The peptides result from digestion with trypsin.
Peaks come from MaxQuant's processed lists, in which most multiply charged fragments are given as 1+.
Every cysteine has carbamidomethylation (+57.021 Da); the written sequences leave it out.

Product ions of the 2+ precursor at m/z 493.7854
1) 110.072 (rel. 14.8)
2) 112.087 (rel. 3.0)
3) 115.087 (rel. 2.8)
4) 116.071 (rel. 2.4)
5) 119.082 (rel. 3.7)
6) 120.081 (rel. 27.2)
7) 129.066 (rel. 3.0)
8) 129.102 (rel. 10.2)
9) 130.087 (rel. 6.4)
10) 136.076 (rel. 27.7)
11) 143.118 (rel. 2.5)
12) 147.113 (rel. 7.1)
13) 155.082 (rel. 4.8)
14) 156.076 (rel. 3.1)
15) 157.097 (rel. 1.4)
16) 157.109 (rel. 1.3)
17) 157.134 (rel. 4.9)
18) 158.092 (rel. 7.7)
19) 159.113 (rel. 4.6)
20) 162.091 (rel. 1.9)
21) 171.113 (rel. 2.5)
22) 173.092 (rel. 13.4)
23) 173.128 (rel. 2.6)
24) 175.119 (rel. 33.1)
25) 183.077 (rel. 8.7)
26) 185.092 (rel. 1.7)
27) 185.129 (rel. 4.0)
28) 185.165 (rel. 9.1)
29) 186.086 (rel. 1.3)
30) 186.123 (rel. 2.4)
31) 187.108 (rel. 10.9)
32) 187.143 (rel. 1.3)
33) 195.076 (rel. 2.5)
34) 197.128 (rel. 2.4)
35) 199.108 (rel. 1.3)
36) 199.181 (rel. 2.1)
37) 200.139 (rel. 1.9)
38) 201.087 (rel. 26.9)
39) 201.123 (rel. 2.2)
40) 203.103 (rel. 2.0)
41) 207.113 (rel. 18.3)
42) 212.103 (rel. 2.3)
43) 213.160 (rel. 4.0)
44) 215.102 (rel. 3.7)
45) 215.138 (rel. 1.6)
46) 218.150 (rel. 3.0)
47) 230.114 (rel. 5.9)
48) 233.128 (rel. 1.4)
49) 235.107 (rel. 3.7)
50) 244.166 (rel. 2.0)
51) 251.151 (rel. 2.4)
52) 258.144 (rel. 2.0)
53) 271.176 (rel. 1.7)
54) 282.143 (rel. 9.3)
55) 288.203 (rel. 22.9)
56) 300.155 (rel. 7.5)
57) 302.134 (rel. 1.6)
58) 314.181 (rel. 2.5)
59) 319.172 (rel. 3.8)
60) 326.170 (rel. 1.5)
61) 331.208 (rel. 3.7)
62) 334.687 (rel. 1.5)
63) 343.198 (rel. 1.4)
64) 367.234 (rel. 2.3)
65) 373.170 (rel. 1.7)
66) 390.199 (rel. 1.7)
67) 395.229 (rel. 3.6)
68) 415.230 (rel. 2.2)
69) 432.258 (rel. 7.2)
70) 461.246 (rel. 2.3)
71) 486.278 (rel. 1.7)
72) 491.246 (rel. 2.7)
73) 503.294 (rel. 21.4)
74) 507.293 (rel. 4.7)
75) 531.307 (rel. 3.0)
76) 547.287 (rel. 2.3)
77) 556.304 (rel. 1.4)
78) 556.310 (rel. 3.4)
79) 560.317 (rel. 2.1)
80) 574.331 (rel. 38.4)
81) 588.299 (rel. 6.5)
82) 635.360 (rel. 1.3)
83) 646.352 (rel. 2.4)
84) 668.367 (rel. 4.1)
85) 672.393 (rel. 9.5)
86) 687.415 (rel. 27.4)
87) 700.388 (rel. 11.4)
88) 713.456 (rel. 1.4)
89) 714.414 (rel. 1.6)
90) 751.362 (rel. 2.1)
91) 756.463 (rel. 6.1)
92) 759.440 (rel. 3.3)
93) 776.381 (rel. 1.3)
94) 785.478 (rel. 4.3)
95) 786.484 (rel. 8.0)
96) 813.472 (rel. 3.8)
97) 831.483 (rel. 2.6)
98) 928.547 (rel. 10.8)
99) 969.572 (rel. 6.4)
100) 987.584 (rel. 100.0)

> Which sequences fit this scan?
EAVLAATGVR, secure, 99%

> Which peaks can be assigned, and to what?
112.087 (imm R-NH3), 157.109 (y1-H2O), 158.092 (y1-NH3), 173.092 (a2), 175.119 (y1), 183.077 (b2-H2O), 201.087 (b2), 212.103 (int(ATG-H2O)), 230.114 (int(ATG)), 258.144 (int(TGV)), 282.143 (b3-H2O), 300.155 (b3), 314.181 (y3-NH3), 331.208 (y3), 395.229 (b4-H2O), 415.230 (y4-NH3), 432.258 (y4), 503.294 (y5), 574.331 (y6), 687.415 (y7), 786.484 (y8)

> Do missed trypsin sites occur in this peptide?
None.

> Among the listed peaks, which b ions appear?
b2 and b3.

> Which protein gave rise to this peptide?
Gamma-tubulin complex component 3 homolog (LOC118262408, A0A9R0EXH7, Spodoptera frugiperda), residues 179 to 188; number of other genes with the same peptide: 2.